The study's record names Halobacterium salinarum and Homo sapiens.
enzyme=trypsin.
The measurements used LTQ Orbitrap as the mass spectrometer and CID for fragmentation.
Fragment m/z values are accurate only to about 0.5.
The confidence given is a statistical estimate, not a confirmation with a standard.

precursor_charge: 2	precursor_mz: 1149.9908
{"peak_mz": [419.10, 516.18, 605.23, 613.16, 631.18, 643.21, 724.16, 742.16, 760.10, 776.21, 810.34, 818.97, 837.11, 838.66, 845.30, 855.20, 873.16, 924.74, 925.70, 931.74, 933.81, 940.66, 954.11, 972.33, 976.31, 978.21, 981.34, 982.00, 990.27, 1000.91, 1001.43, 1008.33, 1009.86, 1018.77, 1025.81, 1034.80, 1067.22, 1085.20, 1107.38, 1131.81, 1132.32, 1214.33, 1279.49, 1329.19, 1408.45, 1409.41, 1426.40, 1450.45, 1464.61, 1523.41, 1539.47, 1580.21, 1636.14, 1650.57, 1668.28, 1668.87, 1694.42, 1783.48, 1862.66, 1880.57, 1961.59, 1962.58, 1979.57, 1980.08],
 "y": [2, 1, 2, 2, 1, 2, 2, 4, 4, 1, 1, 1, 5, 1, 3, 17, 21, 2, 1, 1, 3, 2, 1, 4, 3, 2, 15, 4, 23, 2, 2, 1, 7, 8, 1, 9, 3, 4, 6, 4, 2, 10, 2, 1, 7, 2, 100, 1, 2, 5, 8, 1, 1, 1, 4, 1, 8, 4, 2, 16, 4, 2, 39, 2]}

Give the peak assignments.
1426.40 [y13] | 1979.57 [b18] | 990.27 [b18++] | 873.16 [b8] | 855.20 [b8-H2O] | 1880.57 [b17] | 981.34 [b18-H2O++] | 1214.33 [y11] | 1034.80 [y19++] | 1539.47 [y14] | 1018.77 [b19++] | 1694.42 [b16] | 1523.41 [b14] | 1085.20 [b10] | 1783.48 [y16] | 742.16 [b7-H2O] | 1961.59 [b18-H2O] | 760.10 [b7] | 845.30 [a8] | 1067.22 [b10-H2O] | 605.23 [y5] | 776.21 [y7]

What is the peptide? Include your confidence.
TELGDDEIPDGHEDGNWVGPF
How sure: almost certain